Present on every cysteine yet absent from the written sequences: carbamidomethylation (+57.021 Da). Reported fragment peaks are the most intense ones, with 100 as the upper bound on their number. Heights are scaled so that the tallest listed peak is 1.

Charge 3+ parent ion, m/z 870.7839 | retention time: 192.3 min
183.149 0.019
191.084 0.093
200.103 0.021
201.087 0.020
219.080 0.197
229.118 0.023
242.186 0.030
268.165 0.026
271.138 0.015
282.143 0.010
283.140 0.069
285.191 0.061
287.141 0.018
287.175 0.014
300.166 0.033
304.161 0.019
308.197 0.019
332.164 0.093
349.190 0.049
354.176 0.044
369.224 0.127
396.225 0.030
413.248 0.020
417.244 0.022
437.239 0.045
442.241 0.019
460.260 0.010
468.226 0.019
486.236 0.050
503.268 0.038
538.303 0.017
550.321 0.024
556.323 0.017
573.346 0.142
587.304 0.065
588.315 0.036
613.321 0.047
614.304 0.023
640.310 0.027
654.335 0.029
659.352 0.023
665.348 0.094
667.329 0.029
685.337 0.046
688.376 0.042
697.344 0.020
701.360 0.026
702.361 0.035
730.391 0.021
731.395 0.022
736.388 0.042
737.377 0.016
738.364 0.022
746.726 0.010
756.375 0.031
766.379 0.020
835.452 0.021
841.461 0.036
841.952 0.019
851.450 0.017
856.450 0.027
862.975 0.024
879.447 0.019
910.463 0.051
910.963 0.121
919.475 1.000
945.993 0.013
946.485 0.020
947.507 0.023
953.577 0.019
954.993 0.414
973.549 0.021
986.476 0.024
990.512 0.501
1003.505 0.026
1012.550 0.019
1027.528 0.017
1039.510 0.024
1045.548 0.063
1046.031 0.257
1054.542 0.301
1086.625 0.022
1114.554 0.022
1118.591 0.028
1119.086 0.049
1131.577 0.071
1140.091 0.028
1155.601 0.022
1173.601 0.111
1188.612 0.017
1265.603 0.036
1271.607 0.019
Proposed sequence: [Carbamyl]-SMLKQAAPPIELDAVWEDIRER
How sure: probable, 90%
Also possible: SMLK[Carbamyl]QAAPPIELDAVWEDIRER - unlikely, 10%
The doubt is over which residue is modified.
Theoretical neutral mass: 2609.3272 Da | Bonds covered: 11 of 21 | From protein: Pre-mRNA-processing factor 40 homolog A (PRPF40A, O75400) | Stretches of unproven order: S1-L3, P8-E11, L12-D13, A14-E17, E21-R22
Fragment annotation, assuming the first: int QA = 200.10; int LD = 229.12; int LK = 242.19; int QAA = 271.14; y4^2 = 287.18; y2 = 304.16; int PPI = 308.20; int PPIE = 437.24; y3 = 460.26; b4-NH3 = 486.24; b4 = 503.27; int PPIEL = 550.32; y4-NH3 = 556.32; y4 = 573.35; y9^2 = 587.30; int PPIELD = 665.35; b6-NH3 = 685.34; y5 = 688.38; y11^2 = 701.36; b6 = 702.36; b7-NH3 = 756.38; y15-H2O^2 = 910.46; y15-NH3^2 = 910.96; y15^2 = 919.48; y16-H2O^2 = 945.99; y16-NH3^2 = 946.49; y16^2 = 954.99; y7-NH3 = 986.48; y17^2 = 990.51; y18-NH3^2 = 1046.03; y18^2 = 1054.54; y19^2 = 1118.59; y19^2 M+1 = 1119.09; y9-H2O = 1155.60; y9 = 1173.60; y10-NH3 = 1271.61

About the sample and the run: Sample origin: Homo sapiens. Conditions of this sample: strain: LoVo. The proteins had been digested by trypsin. Frag. method: HCD.